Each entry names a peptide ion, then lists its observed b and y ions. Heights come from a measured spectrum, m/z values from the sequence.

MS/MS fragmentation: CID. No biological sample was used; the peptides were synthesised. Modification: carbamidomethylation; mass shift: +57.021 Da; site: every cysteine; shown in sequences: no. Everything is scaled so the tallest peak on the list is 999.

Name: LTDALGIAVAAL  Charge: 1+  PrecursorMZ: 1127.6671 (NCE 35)
571.309	30	b6
614.387	20	y7
684.393	120	b7
727.471	20	y8
755.430	190	b8
798.508	10	y9
854.498	360	b9
925.535	579	b10
996.572	999	b11

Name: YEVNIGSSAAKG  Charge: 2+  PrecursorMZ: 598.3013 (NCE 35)
204.134	60	y2
260.640	10	y6(2+)
275.171	40	y3
289.151	20	y7(2+)
293.113	559	b2
346.208	40	y4
392.182	180	b3
402.714	80	y9(2+)
433.241	80	y5
452.248	420	y10(2+)
506.225	180	b4
516.770	60	y11(2+)
520.273	190	y6
560.785	290	b11(2+)
577.294	999	y7
619.309	320	b5
676.330	60	b6
690.378	230	y8
763.362	40	b7
804.421	519	y9
850.394	30	b8
903.489	869	y10
921.431	50	b9
992.468	160	b10
1032.532	30	y11

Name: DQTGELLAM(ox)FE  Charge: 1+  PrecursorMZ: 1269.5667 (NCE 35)
442.164	20	y3
513.201	40	y4
531.205	10	b5
626.285	150	y5
644.289	60	b6
739.370	320	y6
757.373	240	b7
828.410	310	b8
868.412	30	y7
925.434	90	y8
975.445	609	b9
1026.481	210	y9
1122.514	999	b10
1154.540	100	y10

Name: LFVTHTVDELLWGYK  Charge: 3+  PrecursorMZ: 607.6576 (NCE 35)
261.160	90	b2
310.176	10	y2
367.198	60	y3
399.729	20	b7(2+)
457.243	20	b8(2+)
512.261	10	y8(2+)
521.764	40	b9(2+)
553.277	170	y4
578.306	120	b10(2+)
598.335	10	b5
634.848	60	b11(2+)
666.361	130	y5
680.848	40	y11(2+)
699.382	20	b6
727.888	40	b12(2+)
731.372	100	y12(2+)
756.398	20	b13(2+)
779.445	40	y6
780.906	999	y13(2+)
798.451	20	b7
837.930	40	b14(2+)
854.441	160	y14(2+)
908.488	20	y7
913.478	10	b8
1023.515	60	y8
1042.520	40	b9
1155.604	30	b10

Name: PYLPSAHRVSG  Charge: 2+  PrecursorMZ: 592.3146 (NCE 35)
261.123	330	b2
262.140	50	y3
357.188	20	y7(2+)
374.207	230	b3
405.714	110	y8(2+)
418.241	40	y4
461.748	50	b8(2+)
462.257	330	y9(2+)
471.260	20	b4
511.283	100	b9(2+)
543.788	90	y10(2+)
554.799	240	b10(2+)
555.300	300	y5
558.292	30	b5
626.337	40	y6
629.329	20	b6
713.369	40	y7
766.388	30	b7
810.422	999	y8
922.489	40	b8
923.506	130	y9
1086.569	20	y10